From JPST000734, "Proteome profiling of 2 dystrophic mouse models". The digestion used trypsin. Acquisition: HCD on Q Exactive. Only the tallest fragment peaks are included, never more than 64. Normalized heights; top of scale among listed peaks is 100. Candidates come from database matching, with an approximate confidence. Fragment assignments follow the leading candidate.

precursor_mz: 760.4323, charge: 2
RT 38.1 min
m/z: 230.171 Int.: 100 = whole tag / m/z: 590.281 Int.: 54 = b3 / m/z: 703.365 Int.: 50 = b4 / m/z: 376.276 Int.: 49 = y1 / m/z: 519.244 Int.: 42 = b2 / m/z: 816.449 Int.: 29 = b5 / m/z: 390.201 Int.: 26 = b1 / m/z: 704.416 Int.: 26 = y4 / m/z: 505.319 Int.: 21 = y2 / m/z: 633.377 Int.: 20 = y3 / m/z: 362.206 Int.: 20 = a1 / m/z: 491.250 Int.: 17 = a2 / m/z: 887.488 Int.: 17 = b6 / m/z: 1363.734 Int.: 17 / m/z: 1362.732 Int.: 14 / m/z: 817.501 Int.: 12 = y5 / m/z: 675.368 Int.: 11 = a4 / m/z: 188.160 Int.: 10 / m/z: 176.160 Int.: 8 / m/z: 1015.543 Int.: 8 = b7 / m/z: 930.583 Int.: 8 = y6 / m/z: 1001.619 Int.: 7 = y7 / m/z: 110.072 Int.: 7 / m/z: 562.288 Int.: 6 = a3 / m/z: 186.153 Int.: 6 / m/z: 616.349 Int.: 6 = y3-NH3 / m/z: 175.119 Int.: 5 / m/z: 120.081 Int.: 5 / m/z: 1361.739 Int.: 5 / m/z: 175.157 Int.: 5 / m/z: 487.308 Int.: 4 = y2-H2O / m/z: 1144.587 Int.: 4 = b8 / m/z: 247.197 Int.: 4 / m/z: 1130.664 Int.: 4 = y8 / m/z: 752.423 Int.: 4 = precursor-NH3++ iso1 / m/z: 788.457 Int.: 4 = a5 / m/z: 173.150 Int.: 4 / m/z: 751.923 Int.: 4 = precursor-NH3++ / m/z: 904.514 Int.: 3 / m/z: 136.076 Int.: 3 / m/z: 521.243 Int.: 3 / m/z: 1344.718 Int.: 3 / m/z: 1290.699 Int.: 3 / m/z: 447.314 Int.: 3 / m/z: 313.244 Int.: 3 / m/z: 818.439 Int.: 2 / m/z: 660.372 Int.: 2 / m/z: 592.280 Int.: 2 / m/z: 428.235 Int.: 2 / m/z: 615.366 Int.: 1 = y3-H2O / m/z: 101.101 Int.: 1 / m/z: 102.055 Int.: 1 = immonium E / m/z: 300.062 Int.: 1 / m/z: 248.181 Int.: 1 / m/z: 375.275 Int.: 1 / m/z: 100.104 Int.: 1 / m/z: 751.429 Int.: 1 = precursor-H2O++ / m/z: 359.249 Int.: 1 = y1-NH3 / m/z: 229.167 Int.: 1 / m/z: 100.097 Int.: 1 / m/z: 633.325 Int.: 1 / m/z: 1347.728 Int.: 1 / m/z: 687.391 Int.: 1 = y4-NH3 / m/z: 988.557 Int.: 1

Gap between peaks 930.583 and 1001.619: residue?
With a residue mass of 71.037, alanine (A) matches the gap of 71.036.

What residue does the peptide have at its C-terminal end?
K, that is, lysine.

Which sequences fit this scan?
[+229.1629]-C[+57.0215]EALLAQEK[+229.1629]
Match probability: 99%
Competing matches: n/a

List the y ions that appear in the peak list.
y1, y2, y3, y4, y5, y6, y7 and y8.

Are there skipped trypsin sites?
Zero.